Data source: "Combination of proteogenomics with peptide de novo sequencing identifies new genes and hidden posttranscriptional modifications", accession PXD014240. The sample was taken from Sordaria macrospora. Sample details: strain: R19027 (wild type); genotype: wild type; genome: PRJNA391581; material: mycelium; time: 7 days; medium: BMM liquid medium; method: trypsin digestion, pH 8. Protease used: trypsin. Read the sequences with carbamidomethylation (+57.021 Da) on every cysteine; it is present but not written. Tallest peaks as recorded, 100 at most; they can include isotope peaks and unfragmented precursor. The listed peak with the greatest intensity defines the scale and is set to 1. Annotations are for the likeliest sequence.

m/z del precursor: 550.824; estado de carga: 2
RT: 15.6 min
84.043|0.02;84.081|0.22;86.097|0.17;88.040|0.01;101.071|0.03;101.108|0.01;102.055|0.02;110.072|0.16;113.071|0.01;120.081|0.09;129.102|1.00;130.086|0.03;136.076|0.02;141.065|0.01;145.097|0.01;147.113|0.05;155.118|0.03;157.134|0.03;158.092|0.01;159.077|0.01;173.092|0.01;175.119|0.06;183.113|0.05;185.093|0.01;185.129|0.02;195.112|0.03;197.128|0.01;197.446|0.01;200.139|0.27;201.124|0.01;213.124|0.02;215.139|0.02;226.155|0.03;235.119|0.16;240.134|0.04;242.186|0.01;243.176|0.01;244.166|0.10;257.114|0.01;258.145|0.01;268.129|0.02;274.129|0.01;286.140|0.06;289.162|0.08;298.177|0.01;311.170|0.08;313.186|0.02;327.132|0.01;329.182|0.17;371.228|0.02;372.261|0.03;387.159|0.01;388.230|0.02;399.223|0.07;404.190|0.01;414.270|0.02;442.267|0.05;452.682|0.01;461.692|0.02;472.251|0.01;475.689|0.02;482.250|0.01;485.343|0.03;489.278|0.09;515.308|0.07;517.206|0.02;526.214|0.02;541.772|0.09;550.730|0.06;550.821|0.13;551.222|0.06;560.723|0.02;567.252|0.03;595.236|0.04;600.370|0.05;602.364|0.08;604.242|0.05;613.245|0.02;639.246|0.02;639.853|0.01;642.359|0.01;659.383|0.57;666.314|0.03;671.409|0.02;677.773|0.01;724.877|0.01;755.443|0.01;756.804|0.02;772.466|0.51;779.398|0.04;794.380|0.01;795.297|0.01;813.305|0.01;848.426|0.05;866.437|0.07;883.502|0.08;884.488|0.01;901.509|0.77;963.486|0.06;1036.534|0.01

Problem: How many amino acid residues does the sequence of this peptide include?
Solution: Its length is 10 residues.

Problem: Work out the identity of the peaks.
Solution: y8 901.509; y6 659.383; y7 772.466; b2 200.139; imm. K-17 84.081; b3 329.182; imm. L/I 86.097; parent(2+) 550.821; y4 489.278; y5 602.364; y8-18 883.502; b3-18 311.170; y9(2+) 515.308; y1 175.119; b2-17 183.113; b4 442.267; int KE-18 240.134; a4 414.270; int KEL 371.228; y3 388.230; imm. E-18 84.043; int LT 215.139; imm. E 102.055; y1-17 158.092; imm. K 101.108; y4-17 472.251; b6-17(2+) 298.177; y7-17 755.443; int LT-18 197.128; y6-17 642.359; int KE 258.145; y8-17 884.488

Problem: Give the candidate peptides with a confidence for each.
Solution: {"AKELGLTNVR": "99%"}
Likely co-fragmented peptide: HPSLVYDGGR/2 at m/z 550.78, with b2 235.119; y3 289.162; y4 404.190; y5 567.252; y8 866.437; y9 963.486